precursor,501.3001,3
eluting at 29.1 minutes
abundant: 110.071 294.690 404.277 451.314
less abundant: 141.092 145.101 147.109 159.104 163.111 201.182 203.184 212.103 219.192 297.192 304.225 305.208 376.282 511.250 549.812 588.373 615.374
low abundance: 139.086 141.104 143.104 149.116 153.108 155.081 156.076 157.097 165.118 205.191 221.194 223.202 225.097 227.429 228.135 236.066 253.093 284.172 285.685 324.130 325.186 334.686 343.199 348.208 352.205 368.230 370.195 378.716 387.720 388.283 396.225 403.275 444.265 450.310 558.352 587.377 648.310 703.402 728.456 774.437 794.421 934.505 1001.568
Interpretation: (itraq8)-VPGGLADHK(itraq8)
Confidence: 0.99
Mods: an iTRAQ 8-plex tag on the N-terminus and an iTRAQ 8-plex tag on K9
Molecular formula: C53[13C]14H112N18[15N]2O18
Calculated monoisotopic mass: 1500.8874 Da
Mass error: -5.9 ppm
Share of listed intensity explained: 62%
Backbone bonds with an ion: 8 of 8
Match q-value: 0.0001
Residues whose order the peaks leave open: none
Peak labels:
| m/z | ion |
|---|---|
| 404.277 | b1 |
| 110.071 | immonium H |
| 451.314 | y1 |
| 294.690 | y2++ |
| 212.103 | internal-PGG |
| 588.373 | y2 |
| 615.374 | b4 |
| 376.282 | a1 |
| 511.250 | internal-PGGLAD |
| 549.812 | y8++ |
| 155.081 | internal-PG |
| 352.205 | y3++ |
| 253.093 | internal-DH |
| 325.186 | internal-PGGL |
| 703.402 | y3 |
| 774.437 | y4 |
| 387.720 | y4++ |
| 225.097 | internal-DH-CO |
| 1001.568 | y7 |
| 728.456 | b5 |
| 396.225 | internal-PGGLA |
| 343.199 | y3-H2O++ |
| 378.716 | y4-H2O++ |
| 444.265 | y5++ |
| 587.377 | a4 |
| 558.352 | b3 |
| 324.130 | internal-ADH |
| 228.135 | internal-GGL |

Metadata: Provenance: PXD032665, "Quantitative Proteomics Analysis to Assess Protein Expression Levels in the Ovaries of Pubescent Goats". The sample under study is from Capra hircus. Experimental condition: strain: Anhui white goat; material: ovary; itraq mix: prepubertal and pubertal ovaries. Digestion: trypsin. Spectra from Q Exactive HF.